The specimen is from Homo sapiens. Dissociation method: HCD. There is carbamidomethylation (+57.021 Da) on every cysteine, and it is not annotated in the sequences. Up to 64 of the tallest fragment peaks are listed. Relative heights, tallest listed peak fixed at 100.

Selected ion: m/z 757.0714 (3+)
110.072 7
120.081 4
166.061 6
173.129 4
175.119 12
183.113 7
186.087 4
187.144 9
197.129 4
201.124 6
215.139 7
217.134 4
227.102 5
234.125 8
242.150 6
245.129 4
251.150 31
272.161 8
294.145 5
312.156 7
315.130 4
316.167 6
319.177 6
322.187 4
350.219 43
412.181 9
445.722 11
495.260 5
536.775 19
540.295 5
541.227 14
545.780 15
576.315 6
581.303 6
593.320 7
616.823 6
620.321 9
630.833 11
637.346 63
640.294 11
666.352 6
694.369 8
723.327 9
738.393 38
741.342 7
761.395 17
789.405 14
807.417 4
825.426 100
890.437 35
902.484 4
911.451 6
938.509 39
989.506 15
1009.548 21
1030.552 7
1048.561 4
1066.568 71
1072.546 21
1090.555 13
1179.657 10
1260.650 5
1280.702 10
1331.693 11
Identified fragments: 175.119 is y1; 322.187 is y2; 540.295 is y4; 637.346 is y5; 319.177 is y5++; 738.393 is y6; 825.426 is y7; 938.509 is y8; 1009.548 is y9; 1066.568 is y10; 1179.657 is y11; 1280.702 is y12; 251.150 is b2; 350.219 is b3; 576.315 is b5; 761.395 is b7; 890.437 is b8; 445.722 is b8++; 989.506 is b9; 495.260 is b9++; 1090.555 is b10; 545.780 is b10++; 1260.650 is b12; 630.833 is b12++; 1331.693 is b13; 666.352 is b13++; 620.321 is y5-NH3; 807.417 is y7-H2O; 1048.561 is y10-H2O; 1072.546 is b10-H2O; 536.775 is b10-H2O++; 593.320 is b11-H2O++; 173.129 is internal-VT-CO; 183.113 is internal-VT-H2O; 186.087 is internal-GQ; 187.144 is internal-TL-CO; 197.129 is internal-VP; 201.124 is internal-VT; 215.139 is internal-TL; 217.134 is internal-PF-CO; 227.102 is internal-PE; 242.150 is internal-LGA; 245.129 is internal-PF; 272.161 is internal-TLG; 315.130 is internal-EGQ; 316.167 is internal-PFA; 412.181 is internal-PEGQ; 541.227 is internal-PEGQE; 640.294 is internal-PEGQEV; 110.072 is H immonium; 120.081 is F immonium
Peptide: IHVPEGQEVTLGALSTPFAFR (high)
Taxon: Homo sapiens
Neutral mass: 2268.192 Da